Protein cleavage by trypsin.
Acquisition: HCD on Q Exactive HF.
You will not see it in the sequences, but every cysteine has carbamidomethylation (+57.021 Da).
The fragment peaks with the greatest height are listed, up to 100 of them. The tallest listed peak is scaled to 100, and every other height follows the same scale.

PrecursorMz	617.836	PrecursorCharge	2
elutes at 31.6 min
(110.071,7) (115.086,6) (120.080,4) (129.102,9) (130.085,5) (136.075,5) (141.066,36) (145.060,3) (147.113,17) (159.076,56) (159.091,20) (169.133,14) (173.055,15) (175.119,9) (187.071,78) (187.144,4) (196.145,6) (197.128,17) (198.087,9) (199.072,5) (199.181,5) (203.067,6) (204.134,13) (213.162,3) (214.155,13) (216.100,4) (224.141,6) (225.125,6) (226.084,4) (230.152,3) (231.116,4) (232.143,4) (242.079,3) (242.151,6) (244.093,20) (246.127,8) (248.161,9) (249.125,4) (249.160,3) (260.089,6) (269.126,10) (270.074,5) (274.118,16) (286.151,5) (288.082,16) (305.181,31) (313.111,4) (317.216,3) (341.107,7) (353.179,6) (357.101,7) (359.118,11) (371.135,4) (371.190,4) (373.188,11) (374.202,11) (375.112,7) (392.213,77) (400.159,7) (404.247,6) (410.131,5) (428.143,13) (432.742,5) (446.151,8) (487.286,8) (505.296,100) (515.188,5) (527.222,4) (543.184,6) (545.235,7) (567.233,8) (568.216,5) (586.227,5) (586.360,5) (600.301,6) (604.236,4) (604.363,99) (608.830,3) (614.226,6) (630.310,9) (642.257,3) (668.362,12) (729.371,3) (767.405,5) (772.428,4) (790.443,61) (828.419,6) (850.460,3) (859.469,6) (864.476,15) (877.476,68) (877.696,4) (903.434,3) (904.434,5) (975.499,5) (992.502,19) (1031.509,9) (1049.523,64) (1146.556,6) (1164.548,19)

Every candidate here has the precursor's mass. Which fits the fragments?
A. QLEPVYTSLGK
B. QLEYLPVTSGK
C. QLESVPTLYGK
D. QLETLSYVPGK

Answer: A
Matched b and y ions by option: 10 for A, 7 for B, 6 for C and 6 for D.

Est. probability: 99%
Peak labels:
* 147.113 = y1
* 204.134 = y2
* 317.216 = y3
* 404.247 = y4
* 505.296 = y5
* 668.362 = y6
* 864.476 = y8
* 432.742 = y8 2+
* 242.151 = b2
* 371.190 = b3
* 129.102 = y1-H2O
* 130.085 = y1-NH3
* 487.286 = y5-H2O
* 975.499 = y9-H2O
* 224.141 = b2-H2O
* 225.125 = b2-NH3
* 353.179 = b3-H2O
* 214.155 = a2
* 608.830 = precursor-H2O 2+
* 136.075 = Imm-Y
Another precursor seems to contribute: ADGDSWVLSGTK [z=2] - b2 187.071, b3 244.093, y2 248.161, y3 305.181, b4 359.118, y4 392.213, b5 446.151, y6 604.363, y7 790.443, y8 877.476, y9 992.502, y10 1049.523, y11 1164.548